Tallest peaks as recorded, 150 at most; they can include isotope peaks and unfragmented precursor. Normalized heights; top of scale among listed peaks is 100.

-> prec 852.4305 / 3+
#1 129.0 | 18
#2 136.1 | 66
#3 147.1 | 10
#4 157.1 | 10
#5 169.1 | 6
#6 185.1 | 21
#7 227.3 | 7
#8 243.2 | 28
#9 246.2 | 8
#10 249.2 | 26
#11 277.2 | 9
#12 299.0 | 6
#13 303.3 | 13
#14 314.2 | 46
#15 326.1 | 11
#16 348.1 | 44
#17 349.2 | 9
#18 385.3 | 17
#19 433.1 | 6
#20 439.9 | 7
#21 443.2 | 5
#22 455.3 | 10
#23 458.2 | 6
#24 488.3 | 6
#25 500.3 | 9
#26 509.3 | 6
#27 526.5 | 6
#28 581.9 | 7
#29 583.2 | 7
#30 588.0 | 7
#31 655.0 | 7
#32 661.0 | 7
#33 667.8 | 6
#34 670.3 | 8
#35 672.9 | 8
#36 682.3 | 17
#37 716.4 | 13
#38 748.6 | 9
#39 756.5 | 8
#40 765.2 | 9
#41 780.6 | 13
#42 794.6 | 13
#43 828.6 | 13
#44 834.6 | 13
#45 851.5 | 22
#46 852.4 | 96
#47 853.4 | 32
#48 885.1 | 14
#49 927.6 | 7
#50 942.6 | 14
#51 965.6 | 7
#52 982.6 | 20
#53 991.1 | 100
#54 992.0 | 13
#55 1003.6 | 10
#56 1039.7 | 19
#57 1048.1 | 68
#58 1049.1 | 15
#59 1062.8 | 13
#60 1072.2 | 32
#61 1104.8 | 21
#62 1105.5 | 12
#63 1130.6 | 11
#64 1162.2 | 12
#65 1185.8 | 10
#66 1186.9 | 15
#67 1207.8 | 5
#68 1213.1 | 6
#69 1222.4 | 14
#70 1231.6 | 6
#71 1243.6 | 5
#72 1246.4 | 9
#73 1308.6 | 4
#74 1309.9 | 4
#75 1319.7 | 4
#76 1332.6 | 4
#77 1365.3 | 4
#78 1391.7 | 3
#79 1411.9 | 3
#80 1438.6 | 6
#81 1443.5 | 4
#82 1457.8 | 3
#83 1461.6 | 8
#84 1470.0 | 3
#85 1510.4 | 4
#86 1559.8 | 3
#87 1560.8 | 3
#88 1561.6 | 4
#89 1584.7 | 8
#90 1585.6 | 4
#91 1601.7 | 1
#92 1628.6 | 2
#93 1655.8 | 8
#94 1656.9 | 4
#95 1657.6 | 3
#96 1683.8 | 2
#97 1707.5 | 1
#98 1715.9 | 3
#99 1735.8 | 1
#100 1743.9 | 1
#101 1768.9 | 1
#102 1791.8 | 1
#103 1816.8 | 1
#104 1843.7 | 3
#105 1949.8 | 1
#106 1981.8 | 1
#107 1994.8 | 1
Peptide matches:
- LAYINPDLAFEEKNKGNESFQK - 99%
Modified residues: none
Precursor error: -0.3 ppm
Intensity explained: 35%
Bonds covered: 12 of 21
Precursor neutral mass: 2554.270 Da
Residues whose order the peaks leave open: L1-A2, F10-E11, E12-K13, N14-E18, S19-Q21
Peaks accounted for:
y1-H2O: 129.0
immonium Y: 136.1
y1: 147.1
a2: 157.1
b2: 185.1
b3: 348.1
b4-H2O: 443.2
y4: 509.3
y9++: 526.5
y11++: 655.0
y14++: 828.6
y15++: 885.1
y16++: 942.6
y17++: 991.1
y18++: 1048.1
y19++: 1104.8
y11: 1308.6
y13: 1584.7
y13 isotope: 1585.6
y14: 1655.8
y14 isotope: 1656.9
y15: 1768.9

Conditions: This one is from Xenopus laevis. Sample details: material: egg extract; extract: biotinylated H3.3 N-terminal tail peptide pull-down, streptavidin beads. Protease: trypsin. Tandem mass spectra were obtained on Orbitrap Fusion by means of HCD fragmentation. MS2 resolution: low (0.5 m/z tolerance).